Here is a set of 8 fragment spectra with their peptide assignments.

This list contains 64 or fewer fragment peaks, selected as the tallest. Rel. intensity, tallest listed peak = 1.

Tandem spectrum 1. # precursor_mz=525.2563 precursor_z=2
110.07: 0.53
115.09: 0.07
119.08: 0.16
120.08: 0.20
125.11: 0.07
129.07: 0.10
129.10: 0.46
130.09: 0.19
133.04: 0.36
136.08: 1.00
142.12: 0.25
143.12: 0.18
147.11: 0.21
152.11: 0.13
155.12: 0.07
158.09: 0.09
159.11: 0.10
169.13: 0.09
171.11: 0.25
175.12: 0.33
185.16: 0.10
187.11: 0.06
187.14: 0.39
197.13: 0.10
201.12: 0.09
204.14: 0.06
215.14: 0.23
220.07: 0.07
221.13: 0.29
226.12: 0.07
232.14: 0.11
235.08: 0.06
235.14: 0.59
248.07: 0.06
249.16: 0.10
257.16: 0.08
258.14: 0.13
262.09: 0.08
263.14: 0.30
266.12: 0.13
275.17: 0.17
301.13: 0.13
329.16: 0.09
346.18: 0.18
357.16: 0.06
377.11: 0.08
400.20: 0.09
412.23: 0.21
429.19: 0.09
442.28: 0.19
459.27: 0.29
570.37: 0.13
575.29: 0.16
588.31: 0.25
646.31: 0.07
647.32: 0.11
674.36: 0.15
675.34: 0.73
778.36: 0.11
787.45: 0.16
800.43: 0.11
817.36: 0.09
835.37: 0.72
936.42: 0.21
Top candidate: LTC[+57.0215]SELNGR 0.99
Modified residues: carbamidomethylation on C3; Theoretical neutral mass: 1048.4971 Da; Precursor mass error: +0.9 ppm; Intensity explained: 34%; Measured neutral mass: 1048.498 Da
Fragment ions: {"imm C(cam)": 133.04, "y1-NH3": 158.09, "y1": 175.12, "a2": 187.14, "b2-H2O": 197.13, "b2": 215.14, "y2": 232.14, "y3-NH3": 329.16, "y3": 346.18, "b3-H2O": 357.16, "internal C[+57.0215]SE": 377.11, "y4": 459.27, "y5": 588.31, "y6": 675.34, "y7-H2O": 817.36, "y7": 835.37, "y8": 936.42}

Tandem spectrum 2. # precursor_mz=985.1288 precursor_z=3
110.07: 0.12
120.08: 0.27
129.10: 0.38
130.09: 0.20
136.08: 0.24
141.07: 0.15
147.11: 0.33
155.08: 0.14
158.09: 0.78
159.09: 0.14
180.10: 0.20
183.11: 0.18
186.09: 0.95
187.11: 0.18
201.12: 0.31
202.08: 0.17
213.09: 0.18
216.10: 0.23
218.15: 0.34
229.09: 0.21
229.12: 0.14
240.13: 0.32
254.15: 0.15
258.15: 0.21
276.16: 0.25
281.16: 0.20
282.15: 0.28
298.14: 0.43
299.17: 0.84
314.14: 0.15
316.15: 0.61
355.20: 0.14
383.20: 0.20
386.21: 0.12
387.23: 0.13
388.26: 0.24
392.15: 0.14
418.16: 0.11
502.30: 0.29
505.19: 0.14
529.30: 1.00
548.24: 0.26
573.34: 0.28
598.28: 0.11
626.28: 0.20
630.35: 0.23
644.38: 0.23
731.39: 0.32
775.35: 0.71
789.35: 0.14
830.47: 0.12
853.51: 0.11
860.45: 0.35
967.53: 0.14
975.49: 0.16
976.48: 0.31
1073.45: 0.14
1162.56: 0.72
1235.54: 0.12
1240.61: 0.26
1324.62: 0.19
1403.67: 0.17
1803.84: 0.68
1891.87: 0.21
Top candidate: NALSSNTDIFSPDTSYGSEHVTTPGVEK 0.90
Modified residues: none; Theoretical neutral mass: 2952.3625 Da; Precursor mass error: +0.7 ppm; Intensity explained: 57%; Measured neutral mass: 2952.365 Da
Fragment ions: {"imm H": 110.07, "imm F": 120.08, "y1-H2O": 129.10, "y1-NH3": 130.09, "imm Y": 136.08, "y1": 147.11, "internal PG": 155.08, "a2": 158.09, "internal LS-H2O": 183.11, "b2": 186.09, "internal LS": 201.12, "internal SN": 202.08, "internal PD": 213.09, "internal NT": 216.10, "internal DI": 229.12, "internal PGV": 254.15, "y2-H2O": 258.15, "y2": 276.16, "b3-H2O": 281.16, "b3-NH3": 282.15, "b3": 299.17, "internal PDT": 314.14, "internal TPGV": 355.20, "internal PGVE": 383.20, "b4": 386.21, "internal SNTD": 418.16, "y5": 529.30, "y6": 630.35, "y7": 731.39, "y8": 830.47, "y9": 967.53, "y12": 1240.61, "y13": 1403.67, "y17": 1803.84}

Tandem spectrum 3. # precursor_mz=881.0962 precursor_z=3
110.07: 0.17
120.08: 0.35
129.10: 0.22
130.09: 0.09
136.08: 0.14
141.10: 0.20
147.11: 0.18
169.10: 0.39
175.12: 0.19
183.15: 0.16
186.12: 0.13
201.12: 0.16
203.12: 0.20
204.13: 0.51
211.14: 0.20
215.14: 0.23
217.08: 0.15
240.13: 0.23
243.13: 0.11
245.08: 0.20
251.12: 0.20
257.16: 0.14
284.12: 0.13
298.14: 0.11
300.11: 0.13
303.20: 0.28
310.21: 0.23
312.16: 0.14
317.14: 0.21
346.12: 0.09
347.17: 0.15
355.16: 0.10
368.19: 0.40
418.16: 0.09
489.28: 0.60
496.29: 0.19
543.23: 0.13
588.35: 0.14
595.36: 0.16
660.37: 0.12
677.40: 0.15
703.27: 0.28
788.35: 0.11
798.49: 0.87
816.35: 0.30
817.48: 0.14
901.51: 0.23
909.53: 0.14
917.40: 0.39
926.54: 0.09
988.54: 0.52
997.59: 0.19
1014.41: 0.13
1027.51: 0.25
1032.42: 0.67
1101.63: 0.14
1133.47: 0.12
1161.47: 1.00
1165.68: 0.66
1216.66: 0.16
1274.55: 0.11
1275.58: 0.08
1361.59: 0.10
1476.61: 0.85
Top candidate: C[+57.0215]RPEC[+57.0215]LTDELSDPAAQPLVWVGK 0.99
Modified residues: carbamidomethylation on C1 and carbamidomethylation on C5; Theoretical neutral mass: 2640.2676 Da; Precursor mass error: -0.3 ppm; Intensity explained: 76%; Measured neutral mass: 2640.267 Da
Fragment ions: {"y1-H2O": 129.10, "y1-NH3": 130.09, "internal PA-CO": 141.10, "y1": 147.11, "internal PA": 169.10, "internal PL-CO": 183.15, "y2-H2O": 186.12, "internal LS": 201.12, "y2": 204.13, "internal PL": 211.14, "internal LT": 215.14, "internal TD": 217.08, "internal PAA": 240.13, "internal EL": 243.13, "internal DE": 245.08, "internal DPA": 284.12, "b2-NH3": 300.11, "y3": 303.20, "internal PLV": 310.21, "b2": 317.14, "internal TDE": 346.12, "internal DPAA": 355.16, "internal PAAQ": 368.19, "y4": 489.28, "internal PLVW": 496.29, "b4": 543.23, "y5": 588.35, "internal PLVWV": 595.36, "b5": 703.27, "y7": 798.49, "b6": 816.35, "y8-NH3": 909.53, "b7": 917.40, "y8": 926.54, "y9": 997.59, "b8-H2O": 1014.41, "b8": 1032.42, "a9": 1133.47, "b9": 1161.47, "y11": 1165.68, "b10": 1274.55, "b11": 1361.59, "b12": 1476.61}

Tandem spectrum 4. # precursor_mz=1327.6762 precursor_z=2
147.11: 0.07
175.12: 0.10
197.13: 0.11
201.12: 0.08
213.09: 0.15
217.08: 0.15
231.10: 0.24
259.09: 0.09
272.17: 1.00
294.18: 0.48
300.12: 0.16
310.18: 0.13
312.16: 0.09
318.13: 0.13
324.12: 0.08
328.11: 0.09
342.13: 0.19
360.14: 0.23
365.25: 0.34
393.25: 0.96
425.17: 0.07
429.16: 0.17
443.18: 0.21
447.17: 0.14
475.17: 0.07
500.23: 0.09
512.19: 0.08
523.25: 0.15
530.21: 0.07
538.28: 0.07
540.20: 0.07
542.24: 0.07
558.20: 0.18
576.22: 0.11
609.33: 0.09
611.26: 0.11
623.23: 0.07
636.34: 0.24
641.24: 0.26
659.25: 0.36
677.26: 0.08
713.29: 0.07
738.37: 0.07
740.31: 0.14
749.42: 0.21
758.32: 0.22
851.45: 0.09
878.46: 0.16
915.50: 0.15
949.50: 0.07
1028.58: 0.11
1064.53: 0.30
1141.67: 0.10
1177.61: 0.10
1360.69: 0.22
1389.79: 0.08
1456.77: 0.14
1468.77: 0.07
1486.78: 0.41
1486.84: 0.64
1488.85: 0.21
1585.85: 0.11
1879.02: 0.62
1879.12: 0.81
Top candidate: TDTEETVPPVVPPQAEIIEADLYK 0.99
Modified residues: none; Theoretical neutral mass: 2653.3374 Da; Precursor mass error: +0.2 ppm; Intensity explained: 45%; Protein: Uncharacterized protein LOC118273163 isoform X1 (LOC118273163, A0A9R0EMX9); Measured neutral mass: 2653.338 Da
Fragment ions: {"y1": 147.11, "b2": 217.08, "internal VPP": 294.18, "b3-H2O": 300.12, "y2": 310.18, "b3": 318.13, "internal TEE-H2O": 342.13, "internal TEE": 360.14, "internal VPPV": 393.25, "b4-H2O": 429.16, "b4": 447.17, "internal DTEE": 475.17, "internal PPQAE": 523.25, "y4": 538.28, "b5-H2O": 558.20, "b5": 576.22, "y5": 609.33, "internal PPQAEI": 636.34, "b6-H2O": 659.25, "b6": 677.26, "y6": 738.37, "b7-H2O": 758.32, "y7": 851.45, "y13-H2O": 1468.77, "y13": 1486.78, "y14": 1585.85, "y17": 1879.02}

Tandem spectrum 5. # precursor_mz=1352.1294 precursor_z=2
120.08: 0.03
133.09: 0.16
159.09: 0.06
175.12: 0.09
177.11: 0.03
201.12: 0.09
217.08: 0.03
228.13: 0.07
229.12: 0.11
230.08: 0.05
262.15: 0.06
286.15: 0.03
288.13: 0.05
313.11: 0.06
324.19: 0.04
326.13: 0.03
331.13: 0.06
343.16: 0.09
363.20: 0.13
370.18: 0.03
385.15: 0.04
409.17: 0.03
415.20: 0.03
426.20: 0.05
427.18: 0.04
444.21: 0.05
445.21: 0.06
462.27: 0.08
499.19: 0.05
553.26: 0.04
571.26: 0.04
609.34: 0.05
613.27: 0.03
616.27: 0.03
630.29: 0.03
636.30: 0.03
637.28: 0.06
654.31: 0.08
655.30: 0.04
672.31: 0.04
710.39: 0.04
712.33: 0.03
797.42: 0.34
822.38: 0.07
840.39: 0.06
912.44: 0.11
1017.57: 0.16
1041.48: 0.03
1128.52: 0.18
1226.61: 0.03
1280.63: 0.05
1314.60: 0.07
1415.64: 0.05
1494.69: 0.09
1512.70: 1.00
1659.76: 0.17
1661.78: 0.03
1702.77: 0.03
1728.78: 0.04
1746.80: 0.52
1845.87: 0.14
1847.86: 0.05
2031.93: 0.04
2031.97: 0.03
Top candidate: EVLNDTWVSFPTWSEDSTFVTSR 0.99
Modified residues: none; Theoretical neutral mass: 2702.2500 Da; Precursor mass error: -2.1 ppm; Intensity explained: 77%; Measured neutral mass: 2702.244 Da
Fragment ions: {"imm F": 120.08, "imm W": 159.09, "y1": 175.12, "a2": 201.12, "internal DT": 217.08, "internal LN": 228.13, "b2": 229.12, "internal ND": 230.08, "y2": 262.15, "internal TW": 288.13, "internal NDT-H2O": 313.11, "b3-H2O": 324.19, "internal NDT": 331.13, "internal LND": 343.16, "y3": 363.20, "internal LNDT": 444.21, "y4": 462.27, "b5-H2O": 553.26, "y5": 609.34, "b6-H2O": 654.31, "b6-NH3": 655.30, "b6": 672.31, "y6": 710.39, "y7": 797.42, "b7-H2O": 840.39, "y8": 912.44, "y9": 1041.48, "y10": 1128.52, "y11": 1314.60, "y12": 1415.64, "y13-H2O": 1494.69, "y13": 1512.70, "y14": 1659.76, "y15-H2O": 1728.78, "y15": 1746.80, "y16": 1845.87, "y17": 2031.93}

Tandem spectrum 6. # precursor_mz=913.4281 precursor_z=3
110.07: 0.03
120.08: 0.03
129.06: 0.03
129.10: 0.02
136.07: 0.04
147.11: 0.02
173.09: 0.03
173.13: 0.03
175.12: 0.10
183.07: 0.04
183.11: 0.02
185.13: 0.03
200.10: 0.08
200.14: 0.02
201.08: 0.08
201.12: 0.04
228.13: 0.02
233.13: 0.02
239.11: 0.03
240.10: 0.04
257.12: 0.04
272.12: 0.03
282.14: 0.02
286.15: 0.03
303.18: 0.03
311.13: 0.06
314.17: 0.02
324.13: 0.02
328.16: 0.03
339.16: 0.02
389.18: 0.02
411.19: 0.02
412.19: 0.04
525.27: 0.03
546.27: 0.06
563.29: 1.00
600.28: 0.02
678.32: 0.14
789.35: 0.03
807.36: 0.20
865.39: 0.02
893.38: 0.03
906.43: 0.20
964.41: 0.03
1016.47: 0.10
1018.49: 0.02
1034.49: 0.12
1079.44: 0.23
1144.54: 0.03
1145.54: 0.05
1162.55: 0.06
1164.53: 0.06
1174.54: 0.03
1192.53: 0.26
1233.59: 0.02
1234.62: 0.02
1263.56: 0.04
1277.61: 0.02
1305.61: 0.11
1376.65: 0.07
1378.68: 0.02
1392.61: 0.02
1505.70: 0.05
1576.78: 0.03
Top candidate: LSDNYYHADILAEAQQVEDPYQR 0.99
Modified residues: none; Theoretical neutral mass: 2737.2620 Da; Precursor mass error: +0.2 ppm; Intensity explained: 82%; Measured neutral mass: 2737.262 Da
Fragment ions: {"imm H": 110.07, "imm Y": 136.07, "a2": 173.13, "y1": 175.12, "b2-H2O": 183.11, "internal AQ": 200.10, "b2": 201.12, "internal QQ": 257.12, "internal AEA": 272.12, "y2-NH3": 286.15, "y2": 303.18, "internal LAE": 314.17, "internal AQQ": 328.16, "internal PYQ": 389.18, "b4-H2O": 412.19, "y4-NH3": 546.27, "y4": 563.29, "y5": 678.32, "y6-H2O": 789.35, "y6": 807.36, "b7": 893.38, "y7": 906.43, "b8": 964.41, "y8-H2O": 1016.47, "y8": 1034.49, "b9": 1079.44, "y9-H2O": 1144.54, "y9-NH3": 1145.54, "y9": 1162.55, "a10": 1164.53, "b10": 1192.53, "y10": 1233.59, "a11": 1277.61, "b11": 1305.61, "b12": 1376.65, "b13": 1505.70}

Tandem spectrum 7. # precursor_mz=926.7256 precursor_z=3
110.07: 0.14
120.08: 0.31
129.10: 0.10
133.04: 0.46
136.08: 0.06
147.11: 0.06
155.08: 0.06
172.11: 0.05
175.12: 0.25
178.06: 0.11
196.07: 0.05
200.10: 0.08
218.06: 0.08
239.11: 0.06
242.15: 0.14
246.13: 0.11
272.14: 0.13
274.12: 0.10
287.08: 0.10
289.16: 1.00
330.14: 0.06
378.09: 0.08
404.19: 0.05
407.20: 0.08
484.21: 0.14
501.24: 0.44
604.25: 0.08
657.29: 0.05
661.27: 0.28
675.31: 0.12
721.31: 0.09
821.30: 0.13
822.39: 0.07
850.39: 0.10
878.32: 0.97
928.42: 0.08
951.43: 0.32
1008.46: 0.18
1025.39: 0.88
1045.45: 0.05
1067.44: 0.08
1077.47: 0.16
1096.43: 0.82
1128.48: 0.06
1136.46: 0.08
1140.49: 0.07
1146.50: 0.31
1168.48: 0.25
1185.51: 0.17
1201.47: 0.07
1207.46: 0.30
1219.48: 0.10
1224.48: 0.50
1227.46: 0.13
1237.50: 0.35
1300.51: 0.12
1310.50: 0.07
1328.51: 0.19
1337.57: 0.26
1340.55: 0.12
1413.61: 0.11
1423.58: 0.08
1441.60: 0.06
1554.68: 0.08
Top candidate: TPAHGPNFEGC[+57.0215]C[+57.0215]LLQAFGC[+57.0215]C[+57.0215]PDNR 0.99
Modified residues: carbamidomethylation on C11, carbamidomethylation on C12, carbamidomethylation on C19 and carbamidomethylation on C20; Theoretical neutral mass: 2777.1567 Da; Precursor mass error: -0.6 ppm; Intensity explained: 79%; Measured neutral mass: 2777.155 Da
Fragment ions: {"imm H": 110.07, "imm F": 120.08, "imm C(cam)": 133.04, "internal GP": 155.08, "internal QA-CO": 172.11, "y1": 175.12, "internal QA": 200.10, "internal GC[+57.0215]": 218.06, "a3": 242.15, "internal C[+57.0215]L-CO": 246.13, "y2-NH3": 272.14, "internal C[+57.0215]L": 274.12, "y2": 289.16, "internal GC[+57.0215]C[+57.0215]": 378.09, "y3": 404.19, "b4": 407.20, "y4-NH3": 484.21, "y4": 501.24, "y5": 661.27, "b7": 675.31, "b13(2+)": 721.31, "y6": 821.30, "b8": 822.39, "y7": 878.32, "b9": 951.43, "b10": 1008.46, "y8": 1025.39, "y9": 1096.43, "a11": 1140.49, "b11": 1168.48, "y10-NH3": 1207.46, "y10": 1224.48, "a12": 1300.51, "b12-H2O": 1310.50, "b12": 1328.51, "y11": 1337.57, "a13": 1413.61, "b13-H2O": 1423.58, "b13": 1441.60, "b14": 1554.68}

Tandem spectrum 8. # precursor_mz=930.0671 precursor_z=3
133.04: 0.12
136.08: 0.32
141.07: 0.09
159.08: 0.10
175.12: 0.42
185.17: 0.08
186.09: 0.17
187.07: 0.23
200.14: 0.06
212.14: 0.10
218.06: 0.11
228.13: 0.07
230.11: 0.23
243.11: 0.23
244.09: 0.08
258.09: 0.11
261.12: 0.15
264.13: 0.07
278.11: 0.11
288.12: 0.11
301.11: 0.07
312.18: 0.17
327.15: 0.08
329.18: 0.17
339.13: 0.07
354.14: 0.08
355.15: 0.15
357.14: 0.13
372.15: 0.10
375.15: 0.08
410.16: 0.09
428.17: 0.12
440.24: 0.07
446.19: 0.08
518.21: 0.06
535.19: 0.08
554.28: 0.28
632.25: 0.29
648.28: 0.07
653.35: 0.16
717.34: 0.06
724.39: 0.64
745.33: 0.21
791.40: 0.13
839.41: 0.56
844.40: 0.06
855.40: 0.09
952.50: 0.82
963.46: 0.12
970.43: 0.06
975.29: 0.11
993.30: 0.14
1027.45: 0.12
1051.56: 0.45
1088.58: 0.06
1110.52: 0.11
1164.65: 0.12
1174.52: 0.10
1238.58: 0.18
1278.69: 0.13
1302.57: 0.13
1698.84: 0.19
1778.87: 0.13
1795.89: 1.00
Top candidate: ADGQGC[+57.0215]EDC[+57.0215]PPC[+57.0215]YNLVLDAVNQHR 0.99
Modified residues: carbamidomethylation on C6, carbamidomethylation on C9 and carbamidomethylation on C12; Theoretical neutral mass: 2787.1799 Da; Precursor mass error: -0.2 ppm; Intensity explained: 73%; Measured neutral mass: 2787.179 Da
Fragment ions: {"imm C(cam)": 133.04, "imm Y": 136.08, "a2": 159.08, "y1": 175.12, "internal GQ": 186.09, "b2": 187.07, "internal NL-CO": 200.14, "internal GC[+57.0215]": 218.06, "internal NL": 228.13, "internal NQ": 243.11, "b3": 244.09, "internal C[+57.0215]P": 258.09, "internal YN": 278.11, "internal DGQ": 301.11, "y2": 312.18, "b4-H2O": 354.14, "internal C[+57.0215]PP": 355.15, "b4": 372.15, "y3": 440.24, "y4": 554.28, "internal PPC[+57.0215]YN": 632.25, "internal PC[+57.0215]YNL": 648.28, "y5": 653.35, "y6": 724.39, "internal PPC[+57.0215]YNL": 745.33, "y7": 839.41, "y8": 952.50, "b9-H2O": 975.29, "b9": 993.30, "y9": 1051.56, "y10": 1164.65, "y11": 1278.69, "y14": 1698.84, "y15-NH3": 1778.87, "y15": 1795.89}

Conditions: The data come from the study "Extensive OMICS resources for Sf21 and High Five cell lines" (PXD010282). Species listed for the study: Spodoptera frugiperda and Trichoplusia ni. The protease used was trypsin. Peaks come from MaxQuant's processed lists, in which most multiply charged fragments are given as 1+.